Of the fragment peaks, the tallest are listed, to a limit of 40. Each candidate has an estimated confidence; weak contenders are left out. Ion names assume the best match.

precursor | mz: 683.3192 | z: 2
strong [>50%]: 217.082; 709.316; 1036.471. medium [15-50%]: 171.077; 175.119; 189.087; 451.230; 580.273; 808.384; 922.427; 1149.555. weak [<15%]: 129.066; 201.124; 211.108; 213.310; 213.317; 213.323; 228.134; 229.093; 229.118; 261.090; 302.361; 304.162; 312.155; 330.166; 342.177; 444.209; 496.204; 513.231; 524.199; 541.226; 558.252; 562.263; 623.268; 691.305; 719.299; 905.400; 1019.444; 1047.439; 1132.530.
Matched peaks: 175.12 -> y1, 304.16 -> y2, 451.23 -> y3, 580.27 -> y4, 709.32 -> y5, 808.38 -> y6, 922.43 -> y7, 1036.47 -> y8, 1149.56 -> y9, 217.08 -> b2, 330.17 -> b3, 444.21 -> b4, 558.25 -> b5, 562.26 -> y4-H2O, 691.31 -> y5-H2O, 905.40 -> y7-NH3, 1019.44 -> y8-NH3, 1132.53 -> y9-NH3, 312.16 -> b3-H2O, 541.23 -> b5-NH3, 189.09 -> a2, 201.12 -> internal DL-CO, 228.13 -> internal LN, 229.09 -> internal NN, 229.12 -> internal DL, 342.18 -> internal LNN
Possible peptides:
1. TDLNNVEEFER (secure)
Formula: C57H88N16O23
Theoretical neutral mass: 1364.6208 Da
Precursor error: +2.2 ppm
Explained intensity: 86%
Bonds covered: 9 of 10
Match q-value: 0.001
Neutral mass: 1364.624 Da

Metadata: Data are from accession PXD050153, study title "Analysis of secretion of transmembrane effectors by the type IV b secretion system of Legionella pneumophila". The sample analysed here came from Legionella pneumophila. Proteolysis was carried out with trypsin. Acquired on Q Exactive with HCD.